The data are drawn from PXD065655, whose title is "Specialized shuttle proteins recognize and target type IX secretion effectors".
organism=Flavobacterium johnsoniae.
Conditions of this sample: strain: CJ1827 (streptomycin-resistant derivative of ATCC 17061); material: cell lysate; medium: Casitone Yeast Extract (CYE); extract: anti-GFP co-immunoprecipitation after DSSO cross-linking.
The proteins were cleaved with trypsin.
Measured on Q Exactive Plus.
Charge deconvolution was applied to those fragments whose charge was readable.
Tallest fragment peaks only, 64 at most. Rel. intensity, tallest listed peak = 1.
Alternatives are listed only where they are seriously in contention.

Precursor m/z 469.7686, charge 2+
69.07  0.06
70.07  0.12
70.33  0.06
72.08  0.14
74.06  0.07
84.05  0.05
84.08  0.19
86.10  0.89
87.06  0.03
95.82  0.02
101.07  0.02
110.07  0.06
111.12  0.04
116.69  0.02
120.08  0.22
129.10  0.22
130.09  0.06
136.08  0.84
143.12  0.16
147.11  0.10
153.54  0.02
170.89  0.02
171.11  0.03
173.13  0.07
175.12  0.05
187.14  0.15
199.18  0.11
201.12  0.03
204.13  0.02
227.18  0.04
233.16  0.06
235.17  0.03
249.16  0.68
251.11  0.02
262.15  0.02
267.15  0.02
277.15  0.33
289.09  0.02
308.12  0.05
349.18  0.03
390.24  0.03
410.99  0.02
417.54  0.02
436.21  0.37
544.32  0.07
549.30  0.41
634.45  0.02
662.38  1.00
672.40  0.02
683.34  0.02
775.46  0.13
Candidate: YLLISSSR
Certainty: 99%
Lower-ranked matches: none
Modifications: none | Formula: C42H71N11O13 | Order not shown by the fragments: none
Marked peaks:
662.38	y6
86.10	immonium L/I
136.08	immonium Y
249.16	a2
549.30	y5
436.21	y4
277.15	b2
775.46	y7
199.18	int LL-CO
173.13	int IS-CO
175.12	y1
227.18	int LL
201.12	int IS
349.18	y3
390.24	b3
262.15	y2